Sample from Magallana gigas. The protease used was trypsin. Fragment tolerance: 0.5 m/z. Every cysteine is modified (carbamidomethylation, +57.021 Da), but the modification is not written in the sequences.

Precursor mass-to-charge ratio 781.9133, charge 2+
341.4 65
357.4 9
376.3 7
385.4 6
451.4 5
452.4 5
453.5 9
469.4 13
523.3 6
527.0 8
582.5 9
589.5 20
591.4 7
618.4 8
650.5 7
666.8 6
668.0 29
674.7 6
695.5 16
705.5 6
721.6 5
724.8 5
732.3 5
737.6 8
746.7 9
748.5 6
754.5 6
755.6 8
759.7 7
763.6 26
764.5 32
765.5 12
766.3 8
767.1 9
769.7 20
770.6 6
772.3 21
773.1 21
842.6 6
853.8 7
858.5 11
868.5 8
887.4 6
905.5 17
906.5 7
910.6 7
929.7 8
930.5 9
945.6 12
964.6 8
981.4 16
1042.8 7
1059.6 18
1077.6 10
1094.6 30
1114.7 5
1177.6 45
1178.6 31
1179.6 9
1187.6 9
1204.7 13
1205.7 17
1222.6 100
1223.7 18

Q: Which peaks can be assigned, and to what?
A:
y3	341.4
y4	469.4
y5	582.5
y6	695.5
y7	858.5
y8	945.6
y9	1059.6
y10	1187.6
y11 2+	668.0
b3	376.3
b5	618.4
b7	868.5
b8	981.4
b9	1094.6
b10	1222.6
y4-H2O	451.4
b8-NH3	964.6
b9-NH3	1077.6
b10-H2O	1204.7
b10-NH3	1205.7
p-H2O 2+	773.1
b10 13C	1223.7

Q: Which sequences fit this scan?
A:
* DLFQNSYLLQPPK, firm

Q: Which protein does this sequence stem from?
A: AAA+ ATPase domain-containing protein (A0A8W8JUX1), residues 137 to 149 (other genes whose proteins hold it: 1).

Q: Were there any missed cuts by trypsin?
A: Zero missed sites.